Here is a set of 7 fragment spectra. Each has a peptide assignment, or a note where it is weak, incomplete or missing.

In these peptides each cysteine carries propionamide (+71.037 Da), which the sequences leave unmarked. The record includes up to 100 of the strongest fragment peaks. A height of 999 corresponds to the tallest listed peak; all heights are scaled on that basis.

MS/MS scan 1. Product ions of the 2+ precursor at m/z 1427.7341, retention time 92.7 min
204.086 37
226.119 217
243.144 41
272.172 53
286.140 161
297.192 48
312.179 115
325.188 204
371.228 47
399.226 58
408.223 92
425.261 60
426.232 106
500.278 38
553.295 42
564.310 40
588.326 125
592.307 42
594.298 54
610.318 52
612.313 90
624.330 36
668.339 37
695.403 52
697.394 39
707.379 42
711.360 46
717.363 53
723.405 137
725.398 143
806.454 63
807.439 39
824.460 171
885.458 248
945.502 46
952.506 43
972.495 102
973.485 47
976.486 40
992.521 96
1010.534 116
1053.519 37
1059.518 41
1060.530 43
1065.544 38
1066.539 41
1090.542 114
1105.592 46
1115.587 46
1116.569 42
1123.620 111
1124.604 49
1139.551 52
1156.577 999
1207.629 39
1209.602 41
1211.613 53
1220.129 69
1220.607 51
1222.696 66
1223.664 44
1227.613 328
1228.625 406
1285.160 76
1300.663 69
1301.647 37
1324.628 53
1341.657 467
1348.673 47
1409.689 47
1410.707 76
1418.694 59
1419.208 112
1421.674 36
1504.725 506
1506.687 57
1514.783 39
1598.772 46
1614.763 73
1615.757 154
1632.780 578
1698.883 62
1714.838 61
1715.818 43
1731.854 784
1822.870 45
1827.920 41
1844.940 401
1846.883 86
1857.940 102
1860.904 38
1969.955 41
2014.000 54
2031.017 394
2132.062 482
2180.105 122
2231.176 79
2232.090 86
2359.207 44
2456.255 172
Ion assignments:
y(2) +HR 312.179
y(3) +I 425.261
y(4) +Y 588.326
y(5) +E 717.363
y(7) +PA 885.458
y(8) +S 972.495
y(9) +S 1059.518
y(10) +P 1156.577
y(11) +A 1227.613
y(12) +N 1341.657
y(13) +Y 1504.725
y(14) +Q 1632.780
y(15) +V 1731.854
y(16) +I 1844.940
y(17) +W 2031.017
y(18) +T 2132.062
y(18)++ 1066.539
y(20) +QV 2359.207
y(21) +P 2456.255
y(21)++ 1228.625
y(22)++ +L 1285.160
b(3) +GLD 286.140
b(4) +L 399.226
b(6) +PQ 624.330
b(7) +V 723.405
b(8) +T 824.460
b(9) +W 1010.534
b(10) +I 1123.620
b(11) +V 1222.696
b(15) 1698.883
y(10)-NH3 1139.551
y(11)-H2O 1209.602
y(12)-NH3 1324.628
y(14)-H2O 1614.763
y(14)-NH3 1615.757
y(15)-NH3 1714.838
y(16)-NH3 1827.920
y(17)-NH3 2014.000
y(21)-NH3++ 1220.129
b(8)-H2O 806.454
b(8)-NH3 807.439
b(9)-H2O 992.521
b(10)-H2O 1105.592
a(4) 371.228
prec-NH3++ 1419.208
int PQ 226.119
int PQV 325.188
int PQVTW 612.313
int PQVTWI 725.398
y(9) M+1 1060.530
What it could be:
1. GLDLPQVTWIVQYNAPSSPAEYIHR [99%]
Modified residues: none
Formula: C131H196N34O38
Bond coverage: 20 of 24
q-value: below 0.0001
Organism: Homo sapiens
Residues whose order the peaks leave open: G1-D3, P19-A20, H24-R25

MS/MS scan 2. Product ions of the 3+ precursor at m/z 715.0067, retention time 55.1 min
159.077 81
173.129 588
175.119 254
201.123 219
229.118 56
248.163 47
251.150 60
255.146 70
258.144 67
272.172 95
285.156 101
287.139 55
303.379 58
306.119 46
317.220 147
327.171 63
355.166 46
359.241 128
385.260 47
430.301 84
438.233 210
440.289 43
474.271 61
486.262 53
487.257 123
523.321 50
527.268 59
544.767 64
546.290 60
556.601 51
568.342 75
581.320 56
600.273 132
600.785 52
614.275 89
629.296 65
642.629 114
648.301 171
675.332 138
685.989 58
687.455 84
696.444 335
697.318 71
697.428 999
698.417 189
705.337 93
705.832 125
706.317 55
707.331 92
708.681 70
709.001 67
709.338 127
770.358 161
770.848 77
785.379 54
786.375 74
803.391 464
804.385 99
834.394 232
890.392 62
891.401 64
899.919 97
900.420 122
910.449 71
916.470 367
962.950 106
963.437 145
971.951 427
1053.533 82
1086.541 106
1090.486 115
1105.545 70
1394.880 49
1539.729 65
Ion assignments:
y(1) +R 175.119
y(4) +ELE 546.290
y(5) +E 675.332
y(6) +Q 803.391
y(7) +L 916.470
y(8) +H 1053.533
y(8)++ 527.268
y(11)++ +ENN 705.832
y(12) +E 1539.729
y(12)++ 770.358
y(13)++ +K 834.394
y(14)++ +M 899.919
y(15)+++ +S 629.296
y(16)++ +G 971.951
y(16)+++ 648.301
b(2) +SL 201.123
b(3) +G 258.144
b(10) 1090.486
b(11)++ +H 614.275
y(2)-NH3 287.139
y(6)-H2O 785.379
y(6)-NH3 786.375
y(11)-NH3++ 697.318
y(14)-NH3++ 891.401
y(16)-H2O++ 962.950
y(16)-NH3++ 963.437
b(4)-H2O 327.171
a(2) 173.129
prec-H2O+++ 709.001
prec-NH3+++ 709.338
int HL 251.150
y(14)++ M+1 900.420
What it could be:
1. SLGSMKEENNHLQEELER [99%]
Modified residues: none
Formula: C87H143N27O34S
Bond coverage: 12 of 17
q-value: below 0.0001
Organism: Homo sapiens
Residues whose order the peaks leave open: S1-L2, E8-N10, E15-E17

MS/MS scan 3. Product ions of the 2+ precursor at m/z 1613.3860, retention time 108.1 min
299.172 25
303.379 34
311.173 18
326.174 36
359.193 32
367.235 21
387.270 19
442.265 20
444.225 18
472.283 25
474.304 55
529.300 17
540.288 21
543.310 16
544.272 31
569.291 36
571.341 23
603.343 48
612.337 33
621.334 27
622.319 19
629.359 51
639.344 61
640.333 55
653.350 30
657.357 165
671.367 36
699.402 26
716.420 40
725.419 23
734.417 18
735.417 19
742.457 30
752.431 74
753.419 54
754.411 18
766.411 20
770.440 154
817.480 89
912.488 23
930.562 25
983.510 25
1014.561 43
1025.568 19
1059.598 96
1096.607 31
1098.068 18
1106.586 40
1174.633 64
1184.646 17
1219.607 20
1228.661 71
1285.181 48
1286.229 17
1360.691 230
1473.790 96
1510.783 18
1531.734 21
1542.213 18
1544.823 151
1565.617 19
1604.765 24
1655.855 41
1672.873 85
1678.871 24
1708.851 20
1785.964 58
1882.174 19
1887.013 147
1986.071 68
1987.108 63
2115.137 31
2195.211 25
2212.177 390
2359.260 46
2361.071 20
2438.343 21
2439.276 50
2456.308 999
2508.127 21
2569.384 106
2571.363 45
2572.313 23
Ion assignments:
y(3) +VLR 387.270
y(4) +S 474.304
y(5) +E 603.343
y(6) +L 716.420
y(7) +T 817.480
y(8) +I 930.562
y(9) +E 1059.598
y(10) +D 1174.633
y(12) +GE 1360.691
y(13) +L 1473.790
y(14) +A 1544.823
y(15) +Q 1672.873
y(16) +L 1785.964
y(17) +T 1887.013
y(18) +V 1986.071
y(19) +E 2115.137
y(20) +P 2212.177
y(20)++ 1106.586
y(21) +F 2359.260
y(22) +P 2456.308
y(22)++ 1228.661
y(23) +L 2569.384
y(23)++ 1285.181
b(3) +AQV 299.172
b(6) +TSG 544.272
b(7) +L 657.357
b(8) +L 770.440
b(10) +PF 1014.561
y(6)-NH3 699.402
y(15)-NH3 1655.855
y(20)-NH3++ 1098.068
y(22)-NH3 2439.276
b(7)-H2O 639.344
b(7)-NH3 640.333
b(8)-H2O 752.431
b(8)-NH3 753.419
a(7) 629.359
int PEV 326.174
int TSGL 359.193
int VTLQ 442.265
What it could be:
1. AQVTSGLLPFPEVTLQALGEDEITLESVLR [90%]
Modified residues: none
Formula: C144H237N35O48
Bond coverage: 22 of 29
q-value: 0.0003
Organism: Homo sapiens
Residues whose order the peaks leave open: A1-V3, T4-G6, G19-E20, V28-R30

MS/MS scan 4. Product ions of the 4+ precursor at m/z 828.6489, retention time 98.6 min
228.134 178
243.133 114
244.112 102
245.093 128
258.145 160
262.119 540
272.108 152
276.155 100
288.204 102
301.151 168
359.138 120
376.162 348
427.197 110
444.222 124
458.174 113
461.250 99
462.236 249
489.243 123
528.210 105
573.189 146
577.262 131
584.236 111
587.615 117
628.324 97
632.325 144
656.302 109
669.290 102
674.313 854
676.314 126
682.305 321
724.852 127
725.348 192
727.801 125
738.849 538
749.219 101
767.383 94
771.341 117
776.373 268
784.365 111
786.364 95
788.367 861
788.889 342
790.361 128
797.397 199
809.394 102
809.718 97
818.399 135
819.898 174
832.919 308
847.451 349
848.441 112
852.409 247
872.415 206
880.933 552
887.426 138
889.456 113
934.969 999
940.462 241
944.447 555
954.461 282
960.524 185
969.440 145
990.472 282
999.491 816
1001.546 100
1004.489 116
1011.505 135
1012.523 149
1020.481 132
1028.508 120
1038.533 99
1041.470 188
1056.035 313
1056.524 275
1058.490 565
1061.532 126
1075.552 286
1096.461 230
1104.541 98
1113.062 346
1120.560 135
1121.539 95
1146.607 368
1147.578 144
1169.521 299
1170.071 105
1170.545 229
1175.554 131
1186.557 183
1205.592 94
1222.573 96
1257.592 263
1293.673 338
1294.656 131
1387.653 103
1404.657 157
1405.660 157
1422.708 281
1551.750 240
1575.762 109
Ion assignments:
y(2) +EK 276.155
y(3) +W 462.236
y(4) +D 577.262
y(5) +P 674.313
y(6) +N 788.367
y(7) +V 887.426
y(7)++ 444.222
y(8) +G 944.447
y(9) +N 1058.490
y(10) +Q 1186.557
y(11) +A 1257.592
y(12) +F 1404.657
y(13) +F 1551.750
y(13)++ 776.373
b(2) +PC 272.108
b(4) +GE 458.174
b(5) +D 573.189
b(9) 1096.461
b(12)++ +PLG 682.305
b(13)++ +I 738.849
b(14) +V 1575.762
b(15)++ +Q 852.409
b(16)++ +G 880.933
b(17)++ +F 954.461
y(2)-H2O 258.145
y(5)-H2O 656.302
y(6)-NH3 771.341
y(9)-NH3 1041.470
y(10)-NH3 1169.521
y(12)-NH3 1387.653
b(16)-NH3++ 872.415
b(21)-H2O++ 1175.554
a(2) 244.112
int VQ 228.134
int PDWE 528.210
y(12) M+1 1405.660
What it could be:
1. PCGEDWLSHPLGIVQGFFAQNGVNPDWEK [99%]
Modified residues: only the fixed ones
Formula: C151H215N39O44S
Bond coverage: 20 of 28
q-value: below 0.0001
Organism: Homo sapiens
Residues whose order the peaks leave open: P1-C2, G3-E4, W6-H9, P10-G12, E28-K29

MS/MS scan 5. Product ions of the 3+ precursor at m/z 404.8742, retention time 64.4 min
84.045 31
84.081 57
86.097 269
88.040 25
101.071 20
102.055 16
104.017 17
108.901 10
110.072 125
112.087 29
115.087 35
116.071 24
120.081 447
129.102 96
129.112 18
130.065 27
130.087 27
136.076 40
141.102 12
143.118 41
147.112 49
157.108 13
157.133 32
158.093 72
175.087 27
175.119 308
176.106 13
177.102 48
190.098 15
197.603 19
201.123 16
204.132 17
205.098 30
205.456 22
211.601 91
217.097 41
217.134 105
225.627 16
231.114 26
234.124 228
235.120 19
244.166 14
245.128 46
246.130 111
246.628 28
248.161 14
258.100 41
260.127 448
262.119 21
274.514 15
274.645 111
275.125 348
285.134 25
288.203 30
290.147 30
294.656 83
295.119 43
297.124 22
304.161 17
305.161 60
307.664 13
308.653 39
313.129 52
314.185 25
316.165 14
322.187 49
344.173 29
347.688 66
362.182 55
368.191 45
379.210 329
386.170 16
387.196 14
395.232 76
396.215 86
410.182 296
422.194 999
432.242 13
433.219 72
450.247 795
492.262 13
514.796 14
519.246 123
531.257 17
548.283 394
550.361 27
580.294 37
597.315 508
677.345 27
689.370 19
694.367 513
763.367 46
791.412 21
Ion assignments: nothing assigned
What it could be: no reliable match

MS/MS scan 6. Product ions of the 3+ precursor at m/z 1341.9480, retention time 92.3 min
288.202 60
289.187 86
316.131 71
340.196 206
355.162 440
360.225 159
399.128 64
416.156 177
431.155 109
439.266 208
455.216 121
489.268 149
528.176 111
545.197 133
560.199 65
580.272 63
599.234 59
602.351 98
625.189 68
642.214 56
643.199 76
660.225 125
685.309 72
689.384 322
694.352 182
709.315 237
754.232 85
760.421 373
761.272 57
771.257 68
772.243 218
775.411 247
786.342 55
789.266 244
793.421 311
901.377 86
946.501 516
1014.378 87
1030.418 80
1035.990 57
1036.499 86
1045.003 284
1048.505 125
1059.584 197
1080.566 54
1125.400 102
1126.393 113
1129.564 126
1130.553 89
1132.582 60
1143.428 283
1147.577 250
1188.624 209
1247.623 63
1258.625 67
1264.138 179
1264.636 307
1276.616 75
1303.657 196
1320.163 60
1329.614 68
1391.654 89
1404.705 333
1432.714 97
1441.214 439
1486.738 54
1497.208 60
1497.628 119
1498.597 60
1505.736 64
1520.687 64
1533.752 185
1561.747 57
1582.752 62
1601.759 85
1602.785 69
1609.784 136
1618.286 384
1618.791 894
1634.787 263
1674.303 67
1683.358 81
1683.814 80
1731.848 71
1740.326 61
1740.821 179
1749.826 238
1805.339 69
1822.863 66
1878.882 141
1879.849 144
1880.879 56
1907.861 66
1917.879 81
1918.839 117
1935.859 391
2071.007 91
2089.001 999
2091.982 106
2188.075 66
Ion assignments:
y(3) +AAK 289.187
y(4) +A 360.225
y(5) +E 489.268
y(6) +L 602.351
y(7) +S 689.384
y(8) +A 760.421
y(9) +W 946.501
y(10) +L 1059.584
y(11) +E 1188.624
y(12) +D 1303.657
y(13) +T 1404.705
y(14) +E 1533.752
y(15) +T 1634.787
y(16) +D 1749.826
y(17) +E 1878.882
y(19) +PL 2089.001
y(19)++ 1045.003
y(20) +V 2188.075
y(23)++ +PNK 1264.138
y(26)++ +PQE 1441.214
y(27)++ +E 1505.736
y(29)++ +PQ 1618.286
y(31)++ +DE 1740.326
b(3) +DNW 416.156
b(4) +E 545.197
b(5) +D 660.225
b(6) +E 789.266
b(8) +PQ 1014.378
b(9) +E 1143.428
b(16) 1935.859
y(19)-H2O 2071.007
y(19)-H2O++ 1035.990
y(19)-NH3++ 1036.499
y(26)-NH3++ 1432.714
y(27)-NH3++ 1497.208
y(29)-NH3++ 1609.784
y(30)-NH3++ 1674.303
b(3)-NH3 399.128
b(4)-NH3 528.176
b(5)-H2O 642.214
b(5)-NH3 643.199
b(6)-H2O 771.257
b(6)-NH3 772.243
b(9)-H2O 1125.400
b(9)-NH3 1126.393
a(6) 761.272
int WE 316.131
int PNK 340.196
int EPQ 355.162
int WED 431.155
int PNKV 439.266
int PLED 455.216
int WEDE 560.199
int PQEPQ 580.272
int PLEDTE 685.309
int PQEPNK 694.352
int PQEPQE 709.315
y(23)++ M+1 1264.636
y(29)++ M+1 1618.791
y(31)++ M+1 1740.821
What it could be:
1. DNWEDEPQEPQEPNKVPLEDTETDELWASLEAAAK [99%]
Modified residues: none
Formula: C174H259N43O67
Bond coverage: 24 of 34
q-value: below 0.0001
Organism: Homo sapiens
Residues whose order the peaks leave open: D1-W3, P7-Q8, P10-E12, P13-K15, P17-L18, A33-K35

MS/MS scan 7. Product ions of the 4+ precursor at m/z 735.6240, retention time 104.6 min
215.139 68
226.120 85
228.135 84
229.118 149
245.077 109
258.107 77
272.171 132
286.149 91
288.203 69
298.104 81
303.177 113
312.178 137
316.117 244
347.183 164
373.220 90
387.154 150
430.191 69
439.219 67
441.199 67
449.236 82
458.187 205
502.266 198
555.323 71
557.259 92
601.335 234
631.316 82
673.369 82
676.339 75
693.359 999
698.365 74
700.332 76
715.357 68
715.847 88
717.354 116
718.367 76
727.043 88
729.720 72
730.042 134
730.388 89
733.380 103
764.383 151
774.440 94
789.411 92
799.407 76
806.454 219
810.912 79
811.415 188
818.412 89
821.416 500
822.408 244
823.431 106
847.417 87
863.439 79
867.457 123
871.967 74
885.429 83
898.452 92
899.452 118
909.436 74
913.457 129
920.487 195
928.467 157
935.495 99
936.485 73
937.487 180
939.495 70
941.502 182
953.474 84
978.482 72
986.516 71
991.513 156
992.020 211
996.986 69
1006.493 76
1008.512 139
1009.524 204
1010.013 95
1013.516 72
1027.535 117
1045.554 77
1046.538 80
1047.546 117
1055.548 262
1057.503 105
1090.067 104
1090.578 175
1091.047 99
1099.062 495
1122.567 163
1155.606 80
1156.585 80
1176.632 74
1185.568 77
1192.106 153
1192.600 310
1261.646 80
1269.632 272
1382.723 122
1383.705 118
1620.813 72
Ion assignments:
y(2) +HR 312.178
y(3) +H 449.236
y(5) +PF 693.359
y(5)++ 347.183
y(6) +L 806.454
y(7) +M 937.487
y(8) +A 1008.512
y(9) +N 1122.567
y(10) +F 1269.632
y(11) +L 1382.723
y(13) +TH 1620.813
y(13)++ 810.912
y(14)++ +I 867.457
y(16)++ +TF 991.513
y(18)++ +GA 1055.548
y(19)++ +S 1099.062
y(20)++ +W 1192.106
b(4) 387.154
b(5) +A 458.187
b(6) +V 557.259
b(17)++ 909.436
y(5)-NH3 676.339
y(6)-NH3 789.411
y(18)-H2O++ 1046.538
y(19)-H2O++ 1090.067
a(5) 430.191
int AED-H2O 298.104
int AED 316.117
y(16)++ M+1 992.020
y(19)-H2O++ M+1 1090.578
y(20)++ M+1 1192.600
What it could be:
1. AAEDAVWSGATFITHLFNAMLPFHHR [90%]
Modified residues: none
Formula: C136H195N37O35S
Bond coverage: 17 of 25
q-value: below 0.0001
Organism: Homo sapiens
Residues whose order the peaks leave open: A1-D4, G9-A10, T11-F12, T14-H15, P22-F23, H25-R26

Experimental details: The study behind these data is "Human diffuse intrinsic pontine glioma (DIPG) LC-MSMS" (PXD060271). The material is from Homo sapiens. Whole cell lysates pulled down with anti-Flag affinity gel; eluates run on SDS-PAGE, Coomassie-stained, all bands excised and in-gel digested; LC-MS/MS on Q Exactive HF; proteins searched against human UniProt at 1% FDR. The protein sample was treated with trypsin for digestion. Note that the data were acquired on Q Exactive HF with HCD fragmentation.